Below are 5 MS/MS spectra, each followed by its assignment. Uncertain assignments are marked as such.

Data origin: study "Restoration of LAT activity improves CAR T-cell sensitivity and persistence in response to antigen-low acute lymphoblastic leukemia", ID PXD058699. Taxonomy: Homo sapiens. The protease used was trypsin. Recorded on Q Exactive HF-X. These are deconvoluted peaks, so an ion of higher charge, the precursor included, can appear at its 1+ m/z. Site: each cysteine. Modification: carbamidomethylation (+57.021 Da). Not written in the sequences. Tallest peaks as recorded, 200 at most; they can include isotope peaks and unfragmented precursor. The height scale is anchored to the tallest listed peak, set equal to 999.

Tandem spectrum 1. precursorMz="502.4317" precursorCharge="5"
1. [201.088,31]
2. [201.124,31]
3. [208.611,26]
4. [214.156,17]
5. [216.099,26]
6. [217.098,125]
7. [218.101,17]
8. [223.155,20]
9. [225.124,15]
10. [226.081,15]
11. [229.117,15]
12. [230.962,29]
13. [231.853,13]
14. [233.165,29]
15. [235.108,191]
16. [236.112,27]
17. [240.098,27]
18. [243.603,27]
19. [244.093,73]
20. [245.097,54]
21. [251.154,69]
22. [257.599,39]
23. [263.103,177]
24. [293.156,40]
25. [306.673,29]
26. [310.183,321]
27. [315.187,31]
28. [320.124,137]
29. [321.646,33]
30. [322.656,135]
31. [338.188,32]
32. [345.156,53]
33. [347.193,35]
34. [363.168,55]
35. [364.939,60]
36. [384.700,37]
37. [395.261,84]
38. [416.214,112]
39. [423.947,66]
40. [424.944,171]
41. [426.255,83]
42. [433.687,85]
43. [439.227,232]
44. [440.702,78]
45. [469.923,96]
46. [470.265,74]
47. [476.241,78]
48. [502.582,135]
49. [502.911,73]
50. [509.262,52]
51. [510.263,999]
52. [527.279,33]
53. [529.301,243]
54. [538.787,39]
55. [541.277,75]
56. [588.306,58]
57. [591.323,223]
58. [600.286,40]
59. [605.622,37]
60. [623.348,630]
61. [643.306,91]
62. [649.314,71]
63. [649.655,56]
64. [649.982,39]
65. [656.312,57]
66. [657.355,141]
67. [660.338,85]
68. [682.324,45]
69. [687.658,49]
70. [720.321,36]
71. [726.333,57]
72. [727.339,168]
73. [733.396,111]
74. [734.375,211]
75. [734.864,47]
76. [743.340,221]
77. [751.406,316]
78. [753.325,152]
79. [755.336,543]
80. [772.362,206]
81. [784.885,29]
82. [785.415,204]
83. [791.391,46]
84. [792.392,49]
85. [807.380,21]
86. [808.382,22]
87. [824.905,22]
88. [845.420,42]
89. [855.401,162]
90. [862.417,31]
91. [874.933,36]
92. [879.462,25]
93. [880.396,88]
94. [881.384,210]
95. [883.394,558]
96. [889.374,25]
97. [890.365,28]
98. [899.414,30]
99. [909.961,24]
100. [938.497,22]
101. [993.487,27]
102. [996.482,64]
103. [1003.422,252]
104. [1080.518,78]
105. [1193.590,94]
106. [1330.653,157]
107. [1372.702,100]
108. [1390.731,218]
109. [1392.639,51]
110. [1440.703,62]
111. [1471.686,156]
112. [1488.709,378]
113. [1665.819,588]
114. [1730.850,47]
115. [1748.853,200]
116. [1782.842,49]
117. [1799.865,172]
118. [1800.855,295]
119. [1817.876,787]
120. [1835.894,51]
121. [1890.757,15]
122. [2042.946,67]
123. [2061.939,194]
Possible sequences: {"AIFDGAST(ph)PTHHLSLHSDDSSTK(+4)": "90%", "AIFDGAS(ph)TPTHHLSLHSDDSSTK(+4)": "10%"}
Matched peaks (best match): 216.099 -> internal-GAS; 244.093 -> internal-DGA; 320.124 -> internal-FDG; 363.168 -> y7-H2O++; 426.255 -> y4; 440.702 -> y8++; 541.277 -> y5; 588.306 -> y11-H2O++; 656.312 -> y6; 726.333 -> y20+++; 734.375 -> y13++; 743.340 -> y7; 784.885 -> y14++; 824.905 -> y15-NH3++; 874.933 -> y16-H3PO4++; 880.396 -> y8; 883.394 -> b16++; 993.487 -> y9; 1080.518 -> y10; 1193.590 -> y11; 1330.653 -> y12; 1665.819 -> y15; 1748.853 -> y16-H3PO4; 1835.894 -> y17-H3PO4; 2061.939 -> y19

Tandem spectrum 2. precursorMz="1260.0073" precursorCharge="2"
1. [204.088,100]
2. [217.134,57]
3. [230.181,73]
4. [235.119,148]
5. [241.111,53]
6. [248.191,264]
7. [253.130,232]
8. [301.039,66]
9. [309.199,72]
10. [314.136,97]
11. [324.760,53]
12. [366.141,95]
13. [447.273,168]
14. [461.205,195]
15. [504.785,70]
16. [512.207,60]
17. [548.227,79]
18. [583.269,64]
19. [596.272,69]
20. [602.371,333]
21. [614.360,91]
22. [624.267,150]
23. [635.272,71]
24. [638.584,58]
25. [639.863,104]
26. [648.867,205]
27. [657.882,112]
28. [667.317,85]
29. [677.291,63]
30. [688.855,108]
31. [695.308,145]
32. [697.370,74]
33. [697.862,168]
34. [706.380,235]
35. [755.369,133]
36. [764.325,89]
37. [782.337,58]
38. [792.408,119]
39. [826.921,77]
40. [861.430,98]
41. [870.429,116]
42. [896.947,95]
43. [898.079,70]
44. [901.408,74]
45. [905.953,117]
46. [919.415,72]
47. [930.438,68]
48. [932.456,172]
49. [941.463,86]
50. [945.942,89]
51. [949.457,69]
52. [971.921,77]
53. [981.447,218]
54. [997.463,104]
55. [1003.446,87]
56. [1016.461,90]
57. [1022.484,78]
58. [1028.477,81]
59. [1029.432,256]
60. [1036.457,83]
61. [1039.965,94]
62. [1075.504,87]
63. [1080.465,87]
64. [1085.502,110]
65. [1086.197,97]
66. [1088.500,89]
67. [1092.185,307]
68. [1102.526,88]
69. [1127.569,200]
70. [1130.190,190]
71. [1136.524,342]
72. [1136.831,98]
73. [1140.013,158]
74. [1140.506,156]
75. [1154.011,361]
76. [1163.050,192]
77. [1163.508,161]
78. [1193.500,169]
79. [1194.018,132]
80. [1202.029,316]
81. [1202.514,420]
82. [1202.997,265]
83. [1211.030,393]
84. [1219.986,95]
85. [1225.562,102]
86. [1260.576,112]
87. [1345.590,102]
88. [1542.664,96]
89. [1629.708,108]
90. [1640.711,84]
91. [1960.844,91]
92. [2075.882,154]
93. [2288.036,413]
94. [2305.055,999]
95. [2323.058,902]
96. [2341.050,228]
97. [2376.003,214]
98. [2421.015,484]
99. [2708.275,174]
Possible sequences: {"FPTDYASTS(ph)EDEFGSNR(+6)NS(ph)PK(+4)": "50%", "FPTDYAST(ph)SEDEFGSNR(+6)NS(ph)PK(+4)": "25%", "FPTDYASTS(ph)EDEFGS(ph)NR(+6)NSPK(+4)": "10%"}
Matched peaks (best match): 217.134 -> a2; 230.181 -> y2-H2O; 248.191 -> y2; 461.205 -> b4; 512.207 -> y4-NH3; 596.272 -> a5; 624.267 -> b5; 677.291 -> b6-H2O; 695.308 -> b6; 764.325 -> b7-H2O; 782.337 -> b7; 949.457 -> y8; 1211.030 -> p-H3PO4++; 1225.562 -> y10; 1960.844 -> y17-H3PO4; 2075.882 -> y18-H3PO4

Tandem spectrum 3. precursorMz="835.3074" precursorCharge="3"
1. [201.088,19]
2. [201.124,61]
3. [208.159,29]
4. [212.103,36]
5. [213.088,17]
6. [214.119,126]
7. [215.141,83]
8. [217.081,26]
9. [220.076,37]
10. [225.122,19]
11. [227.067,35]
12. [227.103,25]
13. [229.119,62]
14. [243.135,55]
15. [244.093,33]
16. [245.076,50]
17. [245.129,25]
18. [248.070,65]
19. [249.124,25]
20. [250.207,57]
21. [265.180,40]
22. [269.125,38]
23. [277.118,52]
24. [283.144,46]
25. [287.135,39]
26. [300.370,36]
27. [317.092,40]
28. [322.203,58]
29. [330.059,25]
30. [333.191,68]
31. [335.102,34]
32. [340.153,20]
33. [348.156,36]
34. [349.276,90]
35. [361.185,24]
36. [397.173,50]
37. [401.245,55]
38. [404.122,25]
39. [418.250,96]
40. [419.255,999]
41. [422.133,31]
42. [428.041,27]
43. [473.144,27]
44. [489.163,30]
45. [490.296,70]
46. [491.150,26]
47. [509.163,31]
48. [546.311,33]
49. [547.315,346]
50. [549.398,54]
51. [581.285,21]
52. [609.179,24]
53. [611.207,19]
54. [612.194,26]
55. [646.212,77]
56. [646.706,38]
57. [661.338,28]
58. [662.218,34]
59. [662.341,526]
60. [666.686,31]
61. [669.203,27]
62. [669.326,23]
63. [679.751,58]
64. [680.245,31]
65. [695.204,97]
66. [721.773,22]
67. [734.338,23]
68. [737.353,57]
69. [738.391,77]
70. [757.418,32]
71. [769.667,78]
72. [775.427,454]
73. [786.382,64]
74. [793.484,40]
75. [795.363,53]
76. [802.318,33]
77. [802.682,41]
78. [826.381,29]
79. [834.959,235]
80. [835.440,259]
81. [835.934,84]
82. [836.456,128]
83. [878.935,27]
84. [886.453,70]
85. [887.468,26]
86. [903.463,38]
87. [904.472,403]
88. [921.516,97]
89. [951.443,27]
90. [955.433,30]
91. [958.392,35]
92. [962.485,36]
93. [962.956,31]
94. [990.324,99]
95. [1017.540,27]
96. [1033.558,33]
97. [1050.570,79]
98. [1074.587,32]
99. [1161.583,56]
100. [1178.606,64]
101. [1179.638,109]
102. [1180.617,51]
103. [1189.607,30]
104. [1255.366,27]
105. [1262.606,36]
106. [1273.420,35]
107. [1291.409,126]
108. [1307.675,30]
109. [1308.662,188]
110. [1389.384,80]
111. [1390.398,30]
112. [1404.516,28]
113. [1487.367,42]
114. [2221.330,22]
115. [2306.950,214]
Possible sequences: {"CSSSSGGGS(ph)S(ph)GDEDGLELDGAPGGGK(+4)": "50%", "CSSSS(ph)GGGS(ph)SGDEDGLELDGAPGGGK(+4)": "25%", "CSSSS(ph)GGGSS(ph)GDEDGLELDGAPGGGK(+4)": "20%"}
Matched peaks (best match): 201.124 -> internal-LD-CO; 208.159 -> y2; 212.103 -> internal-PGG; 215.141 -> internal-LE-CO; 217.081 -> internal-DE-CO; 220.076 -> a2; 225.122 -> internal-LE-H2O; 227.067 -> internal-DE-H2O; 229.119 -> internal-LD; 243.135 -> internal-LE; 244.093 -> internal-DGA; 245.076 -> internal-DE; 248.070 -> b2; 265.180 -> y3; 269.125 -> internal-PGGG; 317.092 -> b3-H2O; 322.203 -> y4; 335.102 -> b3; 404.122 -> b4-H2O; 419.255 -> y5; 422.133 -> b4; 490.296 -> y6; 491.150 -> b5-H2O; 509.163 -> b5; 547.315 -> y7; 662.218 -> b8-H2O; 662.341 -> y8; 757.418 -> y9-H2O; 775.427 -> y9; 886.453 -> y10-H2O; 904.472 -> y10; 1017.540 -> y11; 1074.587 -> y12; 1189.607 -> y13; 1389.384 -> b15-H3PO4; 1390.398 -> b15-H3PO4 M+1; 1487.367 -> b15

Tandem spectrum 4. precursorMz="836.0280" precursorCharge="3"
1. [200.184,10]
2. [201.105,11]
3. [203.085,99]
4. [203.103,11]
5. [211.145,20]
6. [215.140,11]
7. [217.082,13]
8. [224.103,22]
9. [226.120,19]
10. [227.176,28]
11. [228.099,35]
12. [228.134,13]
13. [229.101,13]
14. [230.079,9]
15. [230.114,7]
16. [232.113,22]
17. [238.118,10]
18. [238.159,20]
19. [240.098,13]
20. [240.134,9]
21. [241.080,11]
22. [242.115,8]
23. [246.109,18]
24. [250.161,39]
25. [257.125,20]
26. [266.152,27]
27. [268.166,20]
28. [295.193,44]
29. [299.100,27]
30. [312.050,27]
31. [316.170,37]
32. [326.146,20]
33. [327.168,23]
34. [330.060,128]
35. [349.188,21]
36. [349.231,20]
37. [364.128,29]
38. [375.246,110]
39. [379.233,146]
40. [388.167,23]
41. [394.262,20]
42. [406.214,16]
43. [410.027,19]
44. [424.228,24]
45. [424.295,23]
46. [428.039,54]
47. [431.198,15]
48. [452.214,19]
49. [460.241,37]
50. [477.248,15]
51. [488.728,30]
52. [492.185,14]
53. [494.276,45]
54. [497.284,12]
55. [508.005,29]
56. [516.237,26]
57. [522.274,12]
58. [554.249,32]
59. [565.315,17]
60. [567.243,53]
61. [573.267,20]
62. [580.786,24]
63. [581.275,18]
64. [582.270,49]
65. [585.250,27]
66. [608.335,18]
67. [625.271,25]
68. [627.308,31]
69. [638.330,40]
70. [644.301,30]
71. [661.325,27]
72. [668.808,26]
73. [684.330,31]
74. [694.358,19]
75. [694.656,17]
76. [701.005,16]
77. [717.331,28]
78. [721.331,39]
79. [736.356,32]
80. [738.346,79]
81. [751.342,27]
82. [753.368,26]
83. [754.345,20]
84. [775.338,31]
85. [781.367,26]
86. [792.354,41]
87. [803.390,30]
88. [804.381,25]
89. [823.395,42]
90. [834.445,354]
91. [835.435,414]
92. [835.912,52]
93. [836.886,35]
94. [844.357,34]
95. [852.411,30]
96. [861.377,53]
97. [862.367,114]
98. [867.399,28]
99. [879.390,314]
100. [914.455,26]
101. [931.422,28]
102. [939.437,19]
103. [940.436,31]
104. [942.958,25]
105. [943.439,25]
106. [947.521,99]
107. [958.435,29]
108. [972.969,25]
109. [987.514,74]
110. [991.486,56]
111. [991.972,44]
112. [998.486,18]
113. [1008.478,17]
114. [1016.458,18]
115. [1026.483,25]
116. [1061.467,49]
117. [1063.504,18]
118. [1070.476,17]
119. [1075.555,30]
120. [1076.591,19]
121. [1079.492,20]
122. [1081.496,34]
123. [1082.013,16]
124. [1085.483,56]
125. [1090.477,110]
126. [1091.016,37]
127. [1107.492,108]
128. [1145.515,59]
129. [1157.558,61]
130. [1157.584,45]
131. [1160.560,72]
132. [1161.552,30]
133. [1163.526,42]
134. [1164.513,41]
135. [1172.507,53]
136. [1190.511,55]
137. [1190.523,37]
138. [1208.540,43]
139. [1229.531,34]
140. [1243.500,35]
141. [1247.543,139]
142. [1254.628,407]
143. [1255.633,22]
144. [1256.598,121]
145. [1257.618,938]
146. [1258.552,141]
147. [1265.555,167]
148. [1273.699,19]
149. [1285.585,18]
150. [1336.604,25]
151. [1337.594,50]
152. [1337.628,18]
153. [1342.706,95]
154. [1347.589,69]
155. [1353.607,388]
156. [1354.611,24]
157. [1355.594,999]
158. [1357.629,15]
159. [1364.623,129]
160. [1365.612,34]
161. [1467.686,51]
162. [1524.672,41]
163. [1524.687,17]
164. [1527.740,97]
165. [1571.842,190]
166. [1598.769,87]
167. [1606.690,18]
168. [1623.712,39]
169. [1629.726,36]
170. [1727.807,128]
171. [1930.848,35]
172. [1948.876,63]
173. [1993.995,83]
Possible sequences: {"QGADR(+6)EESPMTGVCVQQS(ph)PVASS": "85%"}
Matched peaks: 240.098 -> b3-NH3; 246.109 -> y3-H2O; 257.125 -> b3; 268.166 -> internal-PVA; 364.128 -> internal-S(ph)PV; 388.167 -> b7-NH3++; 406.214 -> internal-GADR(+6); 431.198 -> b8-H2O++; 460.241 -> y5; 488.728 -> b9++; 492.185 -> internal-QS(ph)PV; 554.249 -> b10++; 775.338 -> b7-NH3; 792.354 -> b7; 861.377 -> b8-H2O; 862.367 -> b8-NH3; 867.399 -> b16-H2O++; 879.390 -> b8; 931.422 -> b17-H2O++; 940.436 -> b17++; 958.435 -> b9-H2O; 1079.492 -> a10; 1090.477 -> b10-NH3; 1107.492 -> b10; 1190.523 -> b11-H2O; 1208.540 -> b11; 1247.543 -> b12-H2O; 1265.555 -> b12; 1347.589 -> b13-NH3; 1364.623 -> b13; 1524.672 -> b14; 1606.690 -> b15-NH3; 1623.712 -> b15; 1948.876 -> b18-H3PO4

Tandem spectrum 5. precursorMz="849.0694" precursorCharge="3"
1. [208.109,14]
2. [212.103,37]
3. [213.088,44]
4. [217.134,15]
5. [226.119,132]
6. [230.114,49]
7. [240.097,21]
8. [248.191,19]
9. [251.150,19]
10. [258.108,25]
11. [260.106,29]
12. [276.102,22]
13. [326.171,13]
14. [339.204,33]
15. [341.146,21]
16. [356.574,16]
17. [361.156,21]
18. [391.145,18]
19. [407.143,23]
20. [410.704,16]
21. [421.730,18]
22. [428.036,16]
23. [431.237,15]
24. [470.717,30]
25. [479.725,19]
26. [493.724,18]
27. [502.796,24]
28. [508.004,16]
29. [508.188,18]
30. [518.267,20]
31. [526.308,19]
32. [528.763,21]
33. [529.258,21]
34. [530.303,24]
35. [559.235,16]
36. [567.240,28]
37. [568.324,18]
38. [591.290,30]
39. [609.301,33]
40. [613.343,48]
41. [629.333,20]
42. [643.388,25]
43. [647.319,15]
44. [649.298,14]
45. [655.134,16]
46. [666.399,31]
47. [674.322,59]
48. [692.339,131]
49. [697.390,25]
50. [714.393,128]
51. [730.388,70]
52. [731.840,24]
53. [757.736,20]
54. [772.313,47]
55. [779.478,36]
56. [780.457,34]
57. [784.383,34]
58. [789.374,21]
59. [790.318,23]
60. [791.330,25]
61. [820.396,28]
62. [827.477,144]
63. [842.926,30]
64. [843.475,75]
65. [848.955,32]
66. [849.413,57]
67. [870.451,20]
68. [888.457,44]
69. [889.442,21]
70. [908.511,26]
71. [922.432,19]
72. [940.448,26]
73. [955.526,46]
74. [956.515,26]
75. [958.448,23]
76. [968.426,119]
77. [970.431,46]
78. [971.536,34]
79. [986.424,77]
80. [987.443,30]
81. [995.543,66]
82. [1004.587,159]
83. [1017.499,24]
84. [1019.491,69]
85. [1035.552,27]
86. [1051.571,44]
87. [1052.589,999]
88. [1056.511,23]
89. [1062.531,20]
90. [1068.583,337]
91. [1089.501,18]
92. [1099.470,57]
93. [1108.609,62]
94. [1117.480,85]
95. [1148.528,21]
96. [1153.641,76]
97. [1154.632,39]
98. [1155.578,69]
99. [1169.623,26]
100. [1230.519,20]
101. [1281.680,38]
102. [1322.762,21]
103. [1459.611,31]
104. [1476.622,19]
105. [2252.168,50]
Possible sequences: {"EQTLHT(ph)PVMM(ox)QTPQLTSTIMR(+6)": "90%", "EQT(ph)LHTPVMM(ox)QTPQLTSTIMR(+6)": "5%"}
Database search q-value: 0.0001
Matched peaks (best match): 226.119 -> internal-PQ; 230.114 -> a2; 240.097 -> b2-H2O; 251.150 -> internal-LH; 258.108 -> b2; 276.102 -> internal-M(ox)Q; 339.204 -> internal-PQL; 341.146 -> b3-H2O; 407.143 -> internal-MM(ox)Q; 493.724 -> b8++; 508.188 -> internal-MM(ox)QT; 526.308 -> y4; 559.235 -> b9++; 568.324 -> y10-H2O++; 591.290 -> b5-H2O; 609.301 -> b5; 613.343 -> y5; 692.339 -> b6-H3PO4; 714.393 -> y6; 772.313 -> b6-H2O; 789.374 -> b7-H3PO4; 790.318 -> b6; 827.477 -> y7; 888.457 -> b8-H3PO4; 955.526 -> y8; 968.426 -> b8-H2O; 986.424 -> b8; 1019.491 -> b9-H3PO4; 1035.552 -> y9-NH3; 1052.589 -> y9; 1099.470 -> b9-H2O; 1117.480 -> b9; 1153.641 -> y10; 1281.680 -> y11; 1476.622 -> b12-NH3